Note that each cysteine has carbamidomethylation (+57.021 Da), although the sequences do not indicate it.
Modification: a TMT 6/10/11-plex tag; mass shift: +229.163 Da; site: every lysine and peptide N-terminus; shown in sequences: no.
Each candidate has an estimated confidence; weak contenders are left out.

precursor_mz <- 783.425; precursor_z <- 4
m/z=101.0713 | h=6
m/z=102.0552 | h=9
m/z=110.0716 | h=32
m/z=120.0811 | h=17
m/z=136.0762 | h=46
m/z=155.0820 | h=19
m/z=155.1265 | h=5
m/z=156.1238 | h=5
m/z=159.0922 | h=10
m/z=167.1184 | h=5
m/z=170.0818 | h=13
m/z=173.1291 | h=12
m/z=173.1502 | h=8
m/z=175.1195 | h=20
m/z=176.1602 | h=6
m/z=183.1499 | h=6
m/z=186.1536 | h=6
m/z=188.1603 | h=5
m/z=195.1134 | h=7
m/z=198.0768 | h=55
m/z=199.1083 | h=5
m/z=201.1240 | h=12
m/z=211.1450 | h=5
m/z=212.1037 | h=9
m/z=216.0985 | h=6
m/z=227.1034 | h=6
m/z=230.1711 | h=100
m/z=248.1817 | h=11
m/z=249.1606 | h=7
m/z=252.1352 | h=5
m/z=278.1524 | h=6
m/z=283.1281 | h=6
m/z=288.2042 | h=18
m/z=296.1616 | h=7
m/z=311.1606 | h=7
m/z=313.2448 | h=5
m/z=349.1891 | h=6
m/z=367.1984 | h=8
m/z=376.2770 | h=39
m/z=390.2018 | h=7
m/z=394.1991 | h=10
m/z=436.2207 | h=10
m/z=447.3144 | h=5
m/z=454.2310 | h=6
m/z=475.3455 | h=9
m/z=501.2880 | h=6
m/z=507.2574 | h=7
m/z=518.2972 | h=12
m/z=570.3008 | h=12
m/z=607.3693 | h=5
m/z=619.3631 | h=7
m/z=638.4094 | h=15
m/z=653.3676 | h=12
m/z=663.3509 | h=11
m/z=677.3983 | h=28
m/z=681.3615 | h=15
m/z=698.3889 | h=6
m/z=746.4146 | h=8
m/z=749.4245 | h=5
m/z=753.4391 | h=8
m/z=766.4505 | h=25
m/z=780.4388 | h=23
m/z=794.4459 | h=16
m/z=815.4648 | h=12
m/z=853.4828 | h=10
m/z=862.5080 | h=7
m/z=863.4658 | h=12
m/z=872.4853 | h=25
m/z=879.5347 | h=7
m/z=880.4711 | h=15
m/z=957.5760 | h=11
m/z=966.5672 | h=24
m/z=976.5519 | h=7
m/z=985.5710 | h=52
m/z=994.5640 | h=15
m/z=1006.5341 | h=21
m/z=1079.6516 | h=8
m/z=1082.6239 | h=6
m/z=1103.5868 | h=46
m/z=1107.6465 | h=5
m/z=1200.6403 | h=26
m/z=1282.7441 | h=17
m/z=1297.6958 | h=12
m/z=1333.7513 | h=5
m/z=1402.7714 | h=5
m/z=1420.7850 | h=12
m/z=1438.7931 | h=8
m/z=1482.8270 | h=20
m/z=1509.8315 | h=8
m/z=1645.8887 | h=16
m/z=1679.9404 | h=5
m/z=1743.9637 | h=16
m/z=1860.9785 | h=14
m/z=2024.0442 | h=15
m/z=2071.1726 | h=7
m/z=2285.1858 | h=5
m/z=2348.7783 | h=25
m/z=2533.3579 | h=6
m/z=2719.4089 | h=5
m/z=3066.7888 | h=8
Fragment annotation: 175.1195 [y1] | 570.3008 [y6] | 780.4388 [y8] | 1006.5341 [y10] | 1103.5868 [y11] | 1200.6403 [y12] | 1297.6958 [y13] | 607.3693 [b3] | 815.4648 [b5] | 872.4853 [b6] | 985.5710 [b7] | 1082.6239 [b8] | 1438.7931 [b12] | 1509.8315 [b13] | 1679.9404 [b15] | 1333.7513 [b11-H2O] | 1420.7850 [b12-H2O] | 746.4146 [b13-H2O++] | 957.5760 [a7] | 212.1037 [int. GPG] | 252.1352 [int. PGP] | 278.1524 [int. PPT-H2O] | 296.1616 [int. PPT] | 349.1891 [int. PGPP] | 367.1984 [int. PPTA] | 454.2310 [int. PPTAS] | 102.0552 [imm E] | 110.0716 [imm H] | 136.0762 [imm Y] | 230.1711 [cleaved tag]
Best match: YITAHGLPPTASALGPGPPPPEPLPGSGPR
Reliability: 99%
Chemical formula: C141[13C]4H225N36[15N]O40
Theoretical neutral mass: 3129.6814 Da
Explained intensity: 41%
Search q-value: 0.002
Protein: Vacuolar protein sorting-associated protein 72 homolog (VPS72, Q15906)
Taxon: Homo sapiens
Observed mass: 3129.671 Da
Residues whose order the peaks leave open: Y1-T3, A4-H5, P9-S12, L14-G15, P16-G17, P21-E22, P23-L24, P25-P29

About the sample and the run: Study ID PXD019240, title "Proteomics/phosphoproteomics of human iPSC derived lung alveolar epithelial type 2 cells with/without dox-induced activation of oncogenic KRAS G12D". This one is from Homo sapiens. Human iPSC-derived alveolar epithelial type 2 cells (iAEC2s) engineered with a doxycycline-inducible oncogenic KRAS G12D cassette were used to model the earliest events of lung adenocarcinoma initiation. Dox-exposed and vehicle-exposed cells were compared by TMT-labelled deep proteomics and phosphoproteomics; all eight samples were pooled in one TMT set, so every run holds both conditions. The protein sample was treated with trypsin for digestion. Instrument = Q Exactive HF-X. The software merged each recognised isotope cluster into one peak at charge 1.